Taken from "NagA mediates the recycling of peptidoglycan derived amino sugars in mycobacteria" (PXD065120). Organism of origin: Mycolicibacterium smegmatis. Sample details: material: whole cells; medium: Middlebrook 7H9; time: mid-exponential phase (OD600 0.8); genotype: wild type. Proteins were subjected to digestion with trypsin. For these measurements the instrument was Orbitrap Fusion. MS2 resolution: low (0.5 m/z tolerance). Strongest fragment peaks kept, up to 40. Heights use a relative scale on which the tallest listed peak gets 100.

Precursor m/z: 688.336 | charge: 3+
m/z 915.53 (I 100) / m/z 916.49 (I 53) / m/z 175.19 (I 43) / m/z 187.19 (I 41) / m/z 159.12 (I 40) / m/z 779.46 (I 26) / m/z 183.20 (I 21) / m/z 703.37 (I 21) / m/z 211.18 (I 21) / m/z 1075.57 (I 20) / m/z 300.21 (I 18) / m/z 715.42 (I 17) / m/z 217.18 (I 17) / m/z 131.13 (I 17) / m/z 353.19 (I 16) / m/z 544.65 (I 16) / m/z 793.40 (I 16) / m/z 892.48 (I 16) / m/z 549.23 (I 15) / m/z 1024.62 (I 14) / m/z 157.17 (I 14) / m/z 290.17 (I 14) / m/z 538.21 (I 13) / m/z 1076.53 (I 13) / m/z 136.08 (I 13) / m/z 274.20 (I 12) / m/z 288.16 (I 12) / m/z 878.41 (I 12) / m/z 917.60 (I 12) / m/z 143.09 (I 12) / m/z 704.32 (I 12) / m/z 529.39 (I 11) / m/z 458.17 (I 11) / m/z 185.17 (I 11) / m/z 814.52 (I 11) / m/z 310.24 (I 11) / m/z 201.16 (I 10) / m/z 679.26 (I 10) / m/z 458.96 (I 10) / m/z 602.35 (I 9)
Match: QWQSGTLDAASFDEPVRR (low)
Marked peaks:
* 175.19 = y(1)
* 157.17 = y(1)-H2O
* 159.12 = imm W